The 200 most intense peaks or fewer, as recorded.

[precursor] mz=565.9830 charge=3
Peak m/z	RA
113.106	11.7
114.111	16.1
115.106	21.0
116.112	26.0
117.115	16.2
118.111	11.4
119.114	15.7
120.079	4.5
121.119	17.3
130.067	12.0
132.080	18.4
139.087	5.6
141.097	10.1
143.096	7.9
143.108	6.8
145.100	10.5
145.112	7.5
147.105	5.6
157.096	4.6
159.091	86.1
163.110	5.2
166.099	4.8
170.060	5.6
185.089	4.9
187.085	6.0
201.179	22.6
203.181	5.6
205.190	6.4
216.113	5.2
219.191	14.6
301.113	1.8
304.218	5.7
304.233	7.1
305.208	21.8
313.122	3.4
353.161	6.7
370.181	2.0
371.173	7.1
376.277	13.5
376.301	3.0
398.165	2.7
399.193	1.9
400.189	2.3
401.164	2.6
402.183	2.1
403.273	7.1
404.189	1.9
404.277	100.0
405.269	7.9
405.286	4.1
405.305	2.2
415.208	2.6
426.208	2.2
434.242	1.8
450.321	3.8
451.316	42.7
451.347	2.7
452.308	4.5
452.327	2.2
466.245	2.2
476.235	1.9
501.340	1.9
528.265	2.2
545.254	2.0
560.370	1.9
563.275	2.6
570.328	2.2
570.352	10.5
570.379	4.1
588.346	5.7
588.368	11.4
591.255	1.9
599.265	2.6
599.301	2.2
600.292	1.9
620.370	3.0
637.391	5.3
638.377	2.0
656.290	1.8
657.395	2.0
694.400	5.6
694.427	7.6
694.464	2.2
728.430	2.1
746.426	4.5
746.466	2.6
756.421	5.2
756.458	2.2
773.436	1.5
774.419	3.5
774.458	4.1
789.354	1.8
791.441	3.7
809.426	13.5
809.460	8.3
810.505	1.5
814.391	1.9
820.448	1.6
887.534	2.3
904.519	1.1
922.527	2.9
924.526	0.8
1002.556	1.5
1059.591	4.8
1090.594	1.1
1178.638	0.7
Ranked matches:
* (+304.21)-VPSWLDGWK(+304.21) (almost certain)
Mods: an iTRAQ 8-plex tag on the N-terminus and an iTRAQ 8-plex tag on K9; Chemical formula: C67[13C]14H122N18[15N]2O19; Mass error: -19.7 ppm; Bond coverage: 8 of 8; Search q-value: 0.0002
Fragment assignments: 451.316 y1; 637.391 y2; 694.427 y3; 809.460 y4; 922.527 y5; 404.277 b1; 501.340 b2; 588.368 b3; 774.458 b4; 887.534 b5; 1002.556 b6; 1059.591 b7; 620.370 y2-NH3; 791.441 y4-H2O; 904.519 y5-H2O; 1090.594 y6-H2O; 1178.638 y7-NH3; 570.352 b3-H2O; 756.421 b4-H2O; 376.277 a1; 560.370 a3; 157.096 internal PS-CO; 185.089 internal PS; 353.161 internal PSW-H2O; 371.173 internal PSW; 159.091 imm(W); 113.106 reporter ion; 114.111 reporter ion; 115.106 reporter ion; 116.112 reporter ion; 117.115 reporter ion; 118.111 reporter ion; 119.114 reporter ion; 121.119 reporter ion; 405.286 b1 13C; 452.327 y1 13C

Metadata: Taxon: Arachis hypogaea. Enzymatic digestion was performed using trypsin. Instrument for these spectra: TripleTOF 5600.